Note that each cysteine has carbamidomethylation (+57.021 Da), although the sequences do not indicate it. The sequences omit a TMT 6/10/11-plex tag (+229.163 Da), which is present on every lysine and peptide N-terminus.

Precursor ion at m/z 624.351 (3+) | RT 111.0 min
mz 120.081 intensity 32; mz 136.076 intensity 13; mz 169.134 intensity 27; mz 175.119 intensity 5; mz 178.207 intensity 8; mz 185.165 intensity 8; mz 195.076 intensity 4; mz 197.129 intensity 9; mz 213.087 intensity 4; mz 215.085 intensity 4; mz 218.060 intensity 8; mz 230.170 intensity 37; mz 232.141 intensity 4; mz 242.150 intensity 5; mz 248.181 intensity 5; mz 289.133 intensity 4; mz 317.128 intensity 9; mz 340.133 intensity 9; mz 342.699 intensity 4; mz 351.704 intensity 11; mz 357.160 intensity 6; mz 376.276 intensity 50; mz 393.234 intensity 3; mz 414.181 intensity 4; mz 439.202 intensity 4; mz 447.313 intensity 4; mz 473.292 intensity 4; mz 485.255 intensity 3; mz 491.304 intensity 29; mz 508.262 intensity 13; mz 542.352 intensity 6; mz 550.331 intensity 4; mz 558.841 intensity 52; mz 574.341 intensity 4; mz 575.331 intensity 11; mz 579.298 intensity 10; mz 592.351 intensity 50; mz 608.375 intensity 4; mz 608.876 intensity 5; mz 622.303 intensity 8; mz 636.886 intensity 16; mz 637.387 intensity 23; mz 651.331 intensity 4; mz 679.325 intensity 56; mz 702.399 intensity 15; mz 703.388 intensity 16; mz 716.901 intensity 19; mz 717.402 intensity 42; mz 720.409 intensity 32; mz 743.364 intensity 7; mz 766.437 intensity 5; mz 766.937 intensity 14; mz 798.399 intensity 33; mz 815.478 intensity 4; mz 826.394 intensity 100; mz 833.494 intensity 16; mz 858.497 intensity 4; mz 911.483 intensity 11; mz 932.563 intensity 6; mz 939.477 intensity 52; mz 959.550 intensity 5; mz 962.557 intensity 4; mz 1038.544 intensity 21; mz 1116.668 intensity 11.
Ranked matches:
- YDNGFIVIQTDK | 99%
Modifications: only the fixed ones
Calculated mass: 1870.0242 Da
Protein: Anaphylatoxin-like domain-containing protein (A0ABI7X0R5)
Species: Felis catus
Order taken from the database: none
What each peak is: 376.276 (y1); 491.304 (y2); 592.351 (y3); 720.409 (y4); 833.494 (y5); 932.563 (y6); 393.234 (b1); 508.262 (b2); 622.303 (b3); 679.325 (b4); 826.394 (b5); 939.477 (b6); 1038.544 (b7); 473.292 (y2-H2O); 574.341 (y3-H2O); 702.399 (y4-H2O); 703.388 (y4-NH3); 351.704 (y4-H2O^2); 815.478 (y5-H2O); 651.331 (a4); 798.399 (a5); 911.483 (a6); 242.150 (int(IQ)); 120.081 (imm(F)); 136.076 (imm(Y)); 230.170 (cleaved tag)

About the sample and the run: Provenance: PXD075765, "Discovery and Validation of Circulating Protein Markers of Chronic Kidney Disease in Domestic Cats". Derived from Felis catus. The digesting enzyme was trypsin. The peptides were measured on Orbitrap Fusion Lumos.